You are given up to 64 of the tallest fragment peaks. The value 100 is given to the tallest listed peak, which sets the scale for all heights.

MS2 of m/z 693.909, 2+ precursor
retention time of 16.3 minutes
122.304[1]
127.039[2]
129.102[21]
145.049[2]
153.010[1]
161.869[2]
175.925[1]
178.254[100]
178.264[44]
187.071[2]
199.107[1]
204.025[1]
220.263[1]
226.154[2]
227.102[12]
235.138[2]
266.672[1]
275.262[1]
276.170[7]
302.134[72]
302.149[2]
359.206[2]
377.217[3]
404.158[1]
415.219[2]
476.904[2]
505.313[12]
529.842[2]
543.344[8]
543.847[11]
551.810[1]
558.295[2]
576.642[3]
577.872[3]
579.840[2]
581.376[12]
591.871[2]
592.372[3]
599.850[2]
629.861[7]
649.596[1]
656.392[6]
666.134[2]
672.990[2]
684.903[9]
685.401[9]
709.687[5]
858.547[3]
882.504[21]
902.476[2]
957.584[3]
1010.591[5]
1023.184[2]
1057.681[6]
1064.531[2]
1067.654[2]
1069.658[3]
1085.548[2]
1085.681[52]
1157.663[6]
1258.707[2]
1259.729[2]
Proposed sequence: KTFKPKKNIPEG
Est. probability: 99%
Mods: none | Calculated monoisotopic mass: 1385.8031 Da | Share of listed intensity explained: 54% | Precursor neutral mass: 1385.803 Da
Fragment ions:
302.134,y3
415.219,y4
882.504,y8
1010.591,y9
1157.663,y10
1258.707,y11
629.861,y11^2
377.217,b3
505.313,b4
858.547,b7
1085.681,b9
543.344,b9^2
591.871,b10^2
656.392,b11^2
187.071,y2-H2O
359.206,b3-H2O
1057.681,a9
684.903,p-H2O^2
685.401,p-NH3^2
199.107,int. PE-CO
226.154,int. KP
227.102,int. PE
276.170,int. FK
581.376,int. PKKNI
543.847,b9^2 isotope

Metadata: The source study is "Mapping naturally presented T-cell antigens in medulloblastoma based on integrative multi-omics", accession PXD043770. Taxon: Homo sapiens. The sample: material: brain tumor tissue; clinical group: medulloblastoma; extract: HLA class II immunoprecipitation (Tü39 and L243). No protease step here; the peptides were measured undigested. The instrument in this experiment was Orbitrap Fusion Lumos; ions were fragmented by HCD.